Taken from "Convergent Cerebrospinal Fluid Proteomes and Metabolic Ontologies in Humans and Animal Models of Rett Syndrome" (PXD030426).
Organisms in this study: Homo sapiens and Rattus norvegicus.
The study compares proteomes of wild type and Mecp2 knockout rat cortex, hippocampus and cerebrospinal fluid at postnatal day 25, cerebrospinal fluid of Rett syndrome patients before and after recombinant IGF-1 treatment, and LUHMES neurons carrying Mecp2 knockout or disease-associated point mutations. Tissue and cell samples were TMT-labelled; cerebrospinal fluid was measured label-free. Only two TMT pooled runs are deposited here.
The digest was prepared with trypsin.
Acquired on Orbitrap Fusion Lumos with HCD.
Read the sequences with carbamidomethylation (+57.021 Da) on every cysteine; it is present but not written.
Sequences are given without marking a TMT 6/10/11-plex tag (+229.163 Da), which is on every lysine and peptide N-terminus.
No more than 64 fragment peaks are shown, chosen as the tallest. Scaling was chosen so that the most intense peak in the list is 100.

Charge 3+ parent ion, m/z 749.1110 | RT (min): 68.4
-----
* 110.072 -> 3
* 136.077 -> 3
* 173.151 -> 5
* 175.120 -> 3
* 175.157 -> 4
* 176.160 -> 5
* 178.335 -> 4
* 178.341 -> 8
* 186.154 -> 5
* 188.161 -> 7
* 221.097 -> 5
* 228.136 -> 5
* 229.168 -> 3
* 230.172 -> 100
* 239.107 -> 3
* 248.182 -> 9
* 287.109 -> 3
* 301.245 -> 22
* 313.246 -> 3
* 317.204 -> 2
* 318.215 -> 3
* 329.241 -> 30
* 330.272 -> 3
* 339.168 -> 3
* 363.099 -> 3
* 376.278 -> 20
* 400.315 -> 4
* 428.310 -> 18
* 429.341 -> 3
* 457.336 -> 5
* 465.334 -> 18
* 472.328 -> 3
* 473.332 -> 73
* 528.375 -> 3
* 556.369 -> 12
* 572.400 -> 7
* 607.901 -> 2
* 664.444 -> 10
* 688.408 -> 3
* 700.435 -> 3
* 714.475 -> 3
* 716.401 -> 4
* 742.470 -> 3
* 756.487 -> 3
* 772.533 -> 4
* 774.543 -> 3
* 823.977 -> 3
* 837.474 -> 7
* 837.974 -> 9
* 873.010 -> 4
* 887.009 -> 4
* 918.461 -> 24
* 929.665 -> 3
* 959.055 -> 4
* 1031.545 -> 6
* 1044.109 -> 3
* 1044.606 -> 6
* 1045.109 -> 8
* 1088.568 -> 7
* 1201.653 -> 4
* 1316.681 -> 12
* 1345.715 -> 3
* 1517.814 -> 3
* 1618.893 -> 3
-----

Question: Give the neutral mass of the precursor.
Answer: Take the m/z, subtract 1.00728, multiply what remains by 3, and you get 2244.311 Da.

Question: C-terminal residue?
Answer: K, that is, lysine.

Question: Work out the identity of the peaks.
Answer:
228.14  VQ internal
230.17  intact tag
301.25  a1
329.24  b1
363.10  CSD internal
376.28  y1
400.32  a2
428.31  b2
429.34  KV-CO internal
457.34  KV internal
465.33  y4(2+)
473.33  y2
528.38  a3
556.37  b3
572.40  y3
607.90  y7(2+)
664.44  y8(2+)
688.41  a4
716.40  b4
837.47  b11(2+)
837.97  b11(2+)+i
887.01  b12(2+)
918.46  b6
929.67  y4
959.06  y13(2+)
1031.55  b7
1088.57  b8
1201.65  b9
1316.68  b10

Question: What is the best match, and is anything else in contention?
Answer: VVQCSDLGLDKVPK
Confidence in the match: confident

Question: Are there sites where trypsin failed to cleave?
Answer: Cleavage was missed after K11, for a total of 1.